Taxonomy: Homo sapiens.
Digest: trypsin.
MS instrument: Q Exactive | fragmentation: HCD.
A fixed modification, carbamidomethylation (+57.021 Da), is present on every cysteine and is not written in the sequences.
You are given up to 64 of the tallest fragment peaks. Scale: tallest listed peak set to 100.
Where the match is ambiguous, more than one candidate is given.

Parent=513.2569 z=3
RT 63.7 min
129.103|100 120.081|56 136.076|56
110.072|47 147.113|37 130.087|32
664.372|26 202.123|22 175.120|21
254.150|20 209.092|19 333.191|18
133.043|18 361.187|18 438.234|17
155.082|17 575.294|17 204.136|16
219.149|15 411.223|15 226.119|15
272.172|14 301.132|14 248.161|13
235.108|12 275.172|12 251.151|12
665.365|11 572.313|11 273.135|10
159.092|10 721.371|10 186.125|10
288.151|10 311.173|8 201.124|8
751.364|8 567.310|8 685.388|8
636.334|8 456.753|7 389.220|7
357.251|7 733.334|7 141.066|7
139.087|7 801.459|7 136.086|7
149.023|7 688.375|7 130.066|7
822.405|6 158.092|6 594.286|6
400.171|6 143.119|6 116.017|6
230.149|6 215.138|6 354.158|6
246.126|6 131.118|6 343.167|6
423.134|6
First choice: DKADFCIIHYAGK (confident)
Mods: only the fixed ones
Theoretical neutral mass: 1536.7395 Da
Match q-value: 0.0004
Ion assignments:
129.103|100(y1-H2O) 120.081|56(imm F) 136.076|56(imm Y)
110.072|47(imm H) 147.113|37(y1) 130.087|32(y1-NH3)
664.372|26(unassigned) 202.123|22(unassigned) 175.120|21(unassigned)
254.150|20(unassigned) 209.092|19(unassigned) 333.191|18(unassigned)
133.043|18(imm C(cam)) 361.187|18(unassigned) 438.234|17(y4)
155.082|17(unassigned) 575.294|17(y5) 204.136|16(y2)
219.149|15(unassigned) 411.223|15(unassigned) 226.119|15(b2-H2O)
272.172|14(unassigned) 301.132|14(unassigned) 248.161|13(unassigned)
235.108|12(unassigned) 275.172|12(y3) 251.151|12(unassigned)
665.365|11(unassigned) 572.313|11(unassigned) 273.135|10(unassigned)
159.092|10(unassigned) 721.371|10(unassigned) 186.125|10(y2-H2O)
288.151|10(y5^2+) 311.173|8(unassigned) 201.124|8(unassigned)
751.364|8(unassigned) 567.310|8(unassigned) 685.388|8(unassigned)
636.334|8(unassigned) 456.753|7(unassigned) 389.220|7(unassigned)
357.251|7(unassigned) 733.334|7(unassigned) 141.066|7(unassigned)
139.087|7(unassigned) 801.459|7(y7) 136.086|7(unassigned)
149.023|7(unassigned) 688.375|7(y6) 130.066|7(unassigned)
822.405|6(unassigned) 158.092|6(unassigned) 594.286|6(unassigned)
400.171|6(unassigned) 143.119|6(unassigned) 116.017|6(unassigned)
230.149|6(unassigned) 215.138|6(unassigned) 354.158|6(unassigned)
246.126|6(unassigned) 131.118|6(unassigned) 343.167|6(unassigned)
423.134|6(internal DFC)